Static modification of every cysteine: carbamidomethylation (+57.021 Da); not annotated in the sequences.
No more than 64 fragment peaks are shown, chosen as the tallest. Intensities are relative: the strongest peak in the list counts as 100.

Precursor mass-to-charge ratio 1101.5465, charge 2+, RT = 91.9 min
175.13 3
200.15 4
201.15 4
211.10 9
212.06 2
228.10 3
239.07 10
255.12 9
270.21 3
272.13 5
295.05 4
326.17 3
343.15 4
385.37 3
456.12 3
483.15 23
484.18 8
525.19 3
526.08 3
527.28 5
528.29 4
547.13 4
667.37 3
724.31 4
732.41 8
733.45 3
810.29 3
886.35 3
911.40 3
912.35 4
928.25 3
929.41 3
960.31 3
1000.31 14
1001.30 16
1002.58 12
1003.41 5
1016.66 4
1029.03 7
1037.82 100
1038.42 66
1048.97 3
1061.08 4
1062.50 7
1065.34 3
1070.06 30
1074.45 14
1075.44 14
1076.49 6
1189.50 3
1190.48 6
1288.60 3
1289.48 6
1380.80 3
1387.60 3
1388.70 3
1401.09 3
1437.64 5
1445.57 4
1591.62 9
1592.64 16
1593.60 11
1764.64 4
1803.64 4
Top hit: ARM(ox)GDFGVVDYTSLM(ox)ALAPR
Confidence: 90%
PTMs: oxidation on M3 and oxidation on M15
Elemental formula: C95H152N26O30S2
Calculated mass: 2201.0609 Da
Precursor error: +8.0 ppm
Intensity explained: 10%
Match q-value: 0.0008
Precursor neutral mass: 2201.078 Da
Annotated peaks: 255.12 y2-NH3 | 211.10 b2-NH3 | 272.13 y2 | 527.28 y5 | 343.15 y3 | 547.13 b5 | 200.15 a2 | 175.13 y1 | 228.10 b2 | 1387.60 a13 | 456.12 y4 | 326.17 y3-NH3

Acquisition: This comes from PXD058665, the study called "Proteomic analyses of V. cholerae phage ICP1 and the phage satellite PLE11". Species in the dataset: Vibrio cholerae O1 biovar El Tor str. N16961 and Vibrio phage ICP1_2006_E. Sample details: strain: ICP1_2006_Dha_E deltaCRISPR deltacas2-3; material: purified ICP1 virions; genotype: PLE-negative host; treatment: infection with ICP1_2006_Dha_E deltaCRISPR deltacas2-3 at MOI 2.5. The proteins underwent trypsin digestion. Fragmentation was carried out by HCD, with Orbitrap Fusion Lumos as the instrument. Low-resolution MS/MS; allow 0.5 m/z on fragment masses.